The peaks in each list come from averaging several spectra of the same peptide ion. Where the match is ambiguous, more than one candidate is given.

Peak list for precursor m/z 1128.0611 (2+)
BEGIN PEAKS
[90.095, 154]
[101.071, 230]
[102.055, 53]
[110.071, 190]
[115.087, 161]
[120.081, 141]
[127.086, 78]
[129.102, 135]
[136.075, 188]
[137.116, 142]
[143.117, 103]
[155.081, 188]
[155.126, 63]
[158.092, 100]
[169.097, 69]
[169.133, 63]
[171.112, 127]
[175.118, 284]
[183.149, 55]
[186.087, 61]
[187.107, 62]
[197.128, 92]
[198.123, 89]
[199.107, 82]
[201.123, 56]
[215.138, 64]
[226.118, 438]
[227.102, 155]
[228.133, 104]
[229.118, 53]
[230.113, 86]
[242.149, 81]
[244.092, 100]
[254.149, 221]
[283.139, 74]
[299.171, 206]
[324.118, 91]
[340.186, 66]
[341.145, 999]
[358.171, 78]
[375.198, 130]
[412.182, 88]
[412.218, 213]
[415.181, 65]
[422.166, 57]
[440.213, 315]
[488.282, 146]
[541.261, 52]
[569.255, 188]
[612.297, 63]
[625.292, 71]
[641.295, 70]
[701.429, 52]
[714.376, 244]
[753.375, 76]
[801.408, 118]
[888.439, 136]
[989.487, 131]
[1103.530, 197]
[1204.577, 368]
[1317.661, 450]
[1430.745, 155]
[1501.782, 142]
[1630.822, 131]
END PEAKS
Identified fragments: y1 +R at 175.118 | y3 +AE at 375.198 | y4 +I at 488.282 | y6 +PE at 714.376 | y7 +S at 801.408 | y8 +S at 888.439 | y9 +T at 989.487 | y10 +N at 1103.530 | y11 +T at 1204.577 | y12 +L at 1317.661 | y13 +I at 1430.745 | y14 +A at 1501.782 | y15 +E at 1630.822 | b2 +NA at 186.087 | b3 +P at 283.139 | b6 +QDV at 625.292 | y3-NH3 at 358.171 | a2 at 158.092 | int PEI at 340.186 | int PQD at 341.145 | int APQD at 412.182 | int DVEA at 415.181 | int PQDV at 440.213 | int PQDVE at 569.255 | immonium Q at 101.071 | immonium E at 102.055
Putative peptide: NAPQDVEAILTNTSSPEIAER (99%)
Molecular formula: C94H155N27O37 | Backbone bonds with an ion: 15 of 20 | Residues whose order the peaks leave open: N1-A2, Q4-V6, P16-E17, A19-E20

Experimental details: The sample material stems from Escherichia coli. Fragment ions were generated by HCD.